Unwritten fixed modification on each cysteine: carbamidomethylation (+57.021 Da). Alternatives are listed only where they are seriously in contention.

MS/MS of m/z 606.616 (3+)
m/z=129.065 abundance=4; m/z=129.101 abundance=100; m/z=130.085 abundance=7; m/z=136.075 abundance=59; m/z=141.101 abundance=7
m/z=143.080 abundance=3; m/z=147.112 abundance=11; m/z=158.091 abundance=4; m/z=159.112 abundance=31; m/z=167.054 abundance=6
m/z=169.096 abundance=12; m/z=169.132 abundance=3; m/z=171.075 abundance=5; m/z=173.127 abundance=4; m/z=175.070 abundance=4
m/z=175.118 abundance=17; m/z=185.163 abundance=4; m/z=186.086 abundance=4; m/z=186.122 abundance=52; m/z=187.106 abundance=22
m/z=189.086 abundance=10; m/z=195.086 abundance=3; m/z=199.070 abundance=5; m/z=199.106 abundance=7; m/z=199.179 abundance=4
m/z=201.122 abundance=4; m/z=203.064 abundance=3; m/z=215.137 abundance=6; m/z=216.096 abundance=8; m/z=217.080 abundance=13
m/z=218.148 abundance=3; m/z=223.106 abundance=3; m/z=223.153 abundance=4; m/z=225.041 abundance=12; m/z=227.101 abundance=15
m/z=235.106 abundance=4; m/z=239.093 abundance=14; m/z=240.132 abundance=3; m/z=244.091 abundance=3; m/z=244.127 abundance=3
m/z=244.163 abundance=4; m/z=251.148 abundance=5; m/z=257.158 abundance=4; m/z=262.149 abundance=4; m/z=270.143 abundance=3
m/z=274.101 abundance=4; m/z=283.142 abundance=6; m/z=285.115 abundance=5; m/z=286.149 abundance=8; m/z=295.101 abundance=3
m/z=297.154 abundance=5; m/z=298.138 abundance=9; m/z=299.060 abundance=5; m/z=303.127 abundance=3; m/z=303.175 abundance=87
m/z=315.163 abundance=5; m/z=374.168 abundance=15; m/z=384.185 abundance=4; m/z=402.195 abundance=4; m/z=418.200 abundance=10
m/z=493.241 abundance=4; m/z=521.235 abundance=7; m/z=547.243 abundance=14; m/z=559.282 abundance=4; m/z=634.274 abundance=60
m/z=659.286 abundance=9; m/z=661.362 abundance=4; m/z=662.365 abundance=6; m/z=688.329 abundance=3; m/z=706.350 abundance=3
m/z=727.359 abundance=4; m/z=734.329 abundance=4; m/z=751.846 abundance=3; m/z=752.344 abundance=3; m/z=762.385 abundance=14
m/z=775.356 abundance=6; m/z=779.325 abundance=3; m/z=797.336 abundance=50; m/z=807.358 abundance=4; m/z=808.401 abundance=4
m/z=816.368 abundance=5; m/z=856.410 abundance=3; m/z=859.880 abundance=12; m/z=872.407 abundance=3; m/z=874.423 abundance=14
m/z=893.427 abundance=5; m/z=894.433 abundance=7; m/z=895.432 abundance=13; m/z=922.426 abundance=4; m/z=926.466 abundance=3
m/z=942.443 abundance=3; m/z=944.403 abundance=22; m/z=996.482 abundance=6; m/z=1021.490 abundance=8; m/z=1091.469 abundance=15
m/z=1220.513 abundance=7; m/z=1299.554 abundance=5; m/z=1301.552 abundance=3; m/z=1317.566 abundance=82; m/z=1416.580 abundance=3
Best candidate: VSEGKPEFFYSEDQR
How sure: almost certain
Alternative assignments: none
Calculated monoisotopic mass: 1816.8268 Da
Share of listed intensity explained: 66%
Backbone bonds with an ion: 13 of 14
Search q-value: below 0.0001
Protein match: Family with sequence similarity 83 member G (FAM83G, A0A671V3V3)
Location: 18-32
Species: Sparus aurata
Residues the ladder does not order: G4-K5
Peak identities: 175.118: y1, 303.175: y2, 418.200: y3, 547.243: y4, 634.274: y5, 797.336: y6, 944.403: y7, 1091.469: y8, 1220.513: y9, 1317.566: y10, 659.286: y10^2, 751.846: y12^2, 816.368: y13^2, 859.880: y14^2, 187.106: b2, 727.359: b7, 874.423: b8, 1021.490: b9, 158.091: y1-NH3, 286.149: y2-NH3, 779.325: y6-H2O, 1299.554: y10-H2O, 807.358: y13-H2O^2, 169.096: b2-H2O, 298.138: b3-H2O, 856.410: b8-H2O, 159.112: a2, 186.122: int(GK), 189.086: int(SE-CO), 199.070: int(SE-H2O), 199.106: int(PE-CO), 216.096: int(DQ-CO), 217.080: int(SE), 227.101: int(PE), 244.091: int(DQ), 274.101: int(SEG), 297.154: int(EGK-H2O), 315.163: int(EGK), 374.168: int(PEF), 402.195: int(SEGK), 521.235: int(PEFF), 136.075: immonium Y, 752.344: y12^2 isotope

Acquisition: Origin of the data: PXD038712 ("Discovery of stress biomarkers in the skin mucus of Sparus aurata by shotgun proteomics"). Organism: Sparus aurata. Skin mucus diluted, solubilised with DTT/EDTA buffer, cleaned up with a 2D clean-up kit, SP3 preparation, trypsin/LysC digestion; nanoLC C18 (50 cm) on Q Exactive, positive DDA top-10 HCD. The sample: material: skin mucus; treatment: repeated net-handling. Cleaved with trypsin. MS instrument: Q Exactive.